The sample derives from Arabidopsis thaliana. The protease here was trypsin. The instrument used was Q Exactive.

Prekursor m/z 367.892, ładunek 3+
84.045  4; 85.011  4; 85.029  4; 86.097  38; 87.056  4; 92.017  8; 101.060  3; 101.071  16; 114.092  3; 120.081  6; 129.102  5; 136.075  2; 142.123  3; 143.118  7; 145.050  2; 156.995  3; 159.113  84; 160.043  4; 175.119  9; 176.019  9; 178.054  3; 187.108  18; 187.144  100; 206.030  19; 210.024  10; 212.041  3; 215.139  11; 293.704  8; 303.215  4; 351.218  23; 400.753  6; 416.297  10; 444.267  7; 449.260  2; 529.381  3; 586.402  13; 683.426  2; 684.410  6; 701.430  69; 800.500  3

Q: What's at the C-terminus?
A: Arginine (R)

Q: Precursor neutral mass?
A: 1100.654 Da, i.e. (m/z − 1.00728) × 3.

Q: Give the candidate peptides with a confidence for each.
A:
- TLSVN[Deamidated]GILKR [confident]

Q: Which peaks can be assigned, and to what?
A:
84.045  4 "?"; 85.011  4 "?"; 85.029  4 "?"; 86.097  38 "immonium L/I"; 87.056  4 "?"; 92.017  8 "?"; 101.060  3 "?"; 101.071  16 "?"; 114.092  3 "?"; 120.081  6 "?"; 129.102  5 "?"; 136.075  2 "?"; 142.123  3 "?"; 143.118  7 "?"; 145.050  2 "?"; 156.995  3 "?"; 159.113  84 "int SV-CO"; 160.043  4 "?"; 175.119  9 "y1"; 176.019  9 "?"; 178.054  3 "?"; 187.108  18 "int SV"; 187.144  100 "a2"; 206.030  19 "?"; 210.024  10 "?"; 212.041  3 "?"; 215.139  11 "b2"; 293.704  8 "y5^2"; 303.215  4 "y2"; 351.218  23 "y6^2"; 400.753  6 "y7^2"; 416.297  10 "y3"; 444.267  7 "y8^2"; 449.260  2 "?"; 529.381  3 "y4"; 586.402  13 "y5"; 683.426  2 "?"; 684.410  6 "y6-NH3"; 701.430  69 "y6"; 800.500  3 "y7"

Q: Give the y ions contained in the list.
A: y1, y2, y3, y4, y5, y6, y7 and y8.

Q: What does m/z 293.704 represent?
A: You are looking at y5^2 at m/z 293.704, which corresponds to the last 5 residues (GILKR), charge 2+.